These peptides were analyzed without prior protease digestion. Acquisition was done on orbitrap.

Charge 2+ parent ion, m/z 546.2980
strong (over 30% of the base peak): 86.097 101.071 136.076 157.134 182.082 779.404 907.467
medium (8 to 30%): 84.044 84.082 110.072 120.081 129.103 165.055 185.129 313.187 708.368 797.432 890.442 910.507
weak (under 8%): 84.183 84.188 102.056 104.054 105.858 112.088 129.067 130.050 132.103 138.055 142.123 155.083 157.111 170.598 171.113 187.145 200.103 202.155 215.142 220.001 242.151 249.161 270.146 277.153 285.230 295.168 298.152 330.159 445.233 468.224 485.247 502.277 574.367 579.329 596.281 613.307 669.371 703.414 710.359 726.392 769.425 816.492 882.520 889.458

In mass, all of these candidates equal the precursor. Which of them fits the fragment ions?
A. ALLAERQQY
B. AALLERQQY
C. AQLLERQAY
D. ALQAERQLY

The answer is D. The b and y ion matches total 4 for A, 2 for B, 5 for C and 11 for D.

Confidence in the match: 99%
Ions assigned:
86.097 → immonium L/I
779.404 → y6+
157.134 → a2+
907.467 → y7+
101.071 → immonium Q
136.076 → immonium Y
182.082 → y1+
185.129 → b2+
708.368 → y5+
84.044 → immonium E-H2O
797.432 → b7+
890.442 → y7-NH3+
910.507 → b8+
313.187 → b3+
579.329 → y4+
882.520 → a8+
485.247 → internal QAER
669.371 → b6+
445.233 → y7-H2O++
889.458 → y7-H2O+
242.151 → internal LQ
277.153 → y2-H2O+
102.056 → immonium E
295.168 → y2+
112.088 → immonium R-NH3
200.103 → internal QA